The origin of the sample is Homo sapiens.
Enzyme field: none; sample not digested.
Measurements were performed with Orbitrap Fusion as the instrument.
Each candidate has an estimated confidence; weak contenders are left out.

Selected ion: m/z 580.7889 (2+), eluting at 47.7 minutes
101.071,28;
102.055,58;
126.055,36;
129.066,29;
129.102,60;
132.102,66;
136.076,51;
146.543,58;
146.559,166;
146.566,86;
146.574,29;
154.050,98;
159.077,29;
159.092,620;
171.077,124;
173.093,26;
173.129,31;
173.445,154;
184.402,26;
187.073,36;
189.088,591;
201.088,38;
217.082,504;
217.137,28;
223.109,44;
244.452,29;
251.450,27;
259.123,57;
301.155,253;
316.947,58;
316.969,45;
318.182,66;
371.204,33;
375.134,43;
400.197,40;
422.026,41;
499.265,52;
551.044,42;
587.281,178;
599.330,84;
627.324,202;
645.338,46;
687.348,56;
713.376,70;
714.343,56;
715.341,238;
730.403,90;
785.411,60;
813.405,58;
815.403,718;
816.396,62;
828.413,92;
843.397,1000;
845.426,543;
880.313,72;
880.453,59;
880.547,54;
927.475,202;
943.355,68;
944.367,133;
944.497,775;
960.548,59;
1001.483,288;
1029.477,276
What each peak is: 101.071 immonium Q, 102.055 immonium E, 132.102 y1, 159.092 immonium W, 189.088 a2, 217.082 b2, 318.182 y2, 371.204 VDR internal, 400.197 DRQ internal, 499.265 VDRQ internal, 587.281 b5, 687.348 a6, 713.376 y5-NH3, 715.341 b6, 730.403 y5, 815.403 a7, 843.397 b7, 845.426 y6, 927.475 y7-NH3, 944.497 y7, 1001.483 a8, 1029.477 b8
Assignment: SEVDRQQWI [0.99]
Modified residues: none; Monoisotopic mass: 1159.5622 Da; Precursor mass error: +0.9 ppm; Bonds covered: 7 of 8; From protein: Oxysterol-binding protein 2 (OSBP2, Q969R2); Residues: 258-266; Measured neutral mass: 1159.563 Da; Order not shown by the fragments: S1-E2